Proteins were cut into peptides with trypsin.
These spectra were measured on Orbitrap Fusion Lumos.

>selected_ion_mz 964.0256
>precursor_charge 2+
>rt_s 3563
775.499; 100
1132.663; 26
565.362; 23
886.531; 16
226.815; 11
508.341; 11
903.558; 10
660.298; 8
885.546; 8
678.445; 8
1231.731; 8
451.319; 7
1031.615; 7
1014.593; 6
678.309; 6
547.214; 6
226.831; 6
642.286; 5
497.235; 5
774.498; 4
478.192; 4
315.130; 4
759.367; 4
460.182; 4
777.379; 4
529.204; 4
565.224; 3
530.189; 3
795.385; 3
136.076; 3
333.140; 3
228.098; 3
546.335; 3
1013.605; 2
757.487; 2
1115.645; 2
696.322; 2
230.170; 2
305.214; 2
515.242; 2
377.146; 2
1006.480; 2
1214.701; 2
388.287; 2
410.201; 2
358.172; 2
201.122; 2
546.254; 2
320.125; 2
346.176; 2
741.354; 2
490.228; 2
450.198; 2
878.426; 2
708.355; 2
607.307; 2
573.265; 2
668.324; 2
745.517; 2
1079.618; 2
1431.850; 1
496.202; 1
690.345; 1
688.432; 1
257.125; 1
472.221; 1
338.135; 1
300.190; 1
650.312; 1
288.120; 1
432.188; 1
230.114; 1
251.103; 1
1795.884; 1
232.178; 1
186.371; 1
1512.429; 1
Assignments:
* 136.076 = immonium Y
* 201.122 = int SL
* 228.098 = b3-H2O+
* 230.114 = int TQ
* 251.103 = int SY
* 257.125 = int QQ
* 300.190 = int SLV
* 305.214 = tag ion
* 315.130 = b4-H2O+
* 320.125 = int SYS-H2O
* 333.140 = b4+
* 338.135 = int SYS
* 358.172 = int TQQ
* 451.319 = y1+
* 478.192 = b5-H2O+
* 496.202 = b5+
* 508.341 = y2+
* 565.224 = b6-H2O+
* 565.362 = y3+
* 668.324 = a7+
* 678.309 = b7-H2O+
* 678.445 = y4+
* 696.322 = b7+
* 775.499 = y5+
* 777.379 = b8-H2O+
* 795.385 = b8+
* 878.426 = b9-H2O+
* 886.531 = y6-NH3+
* 903.558 = y6+
* 1006.480 = b10-H2O+
* 1014.593 = y7-NH3+
* 1031.615 = y7+
* 1115.645 = y8-NH3+
* 1132.663 = y8+
* 1214.701 = y9-NH3+
* 1231.731 = y9+
* 1431.850 = y11+
Plausible peptides:
* STGSYSLVTQQPLGGK(tmtpro) (prob. 0.99)
Molecular formula: C78[13C]7H140N20[15N]2O28 | Error: -0.9 ppm | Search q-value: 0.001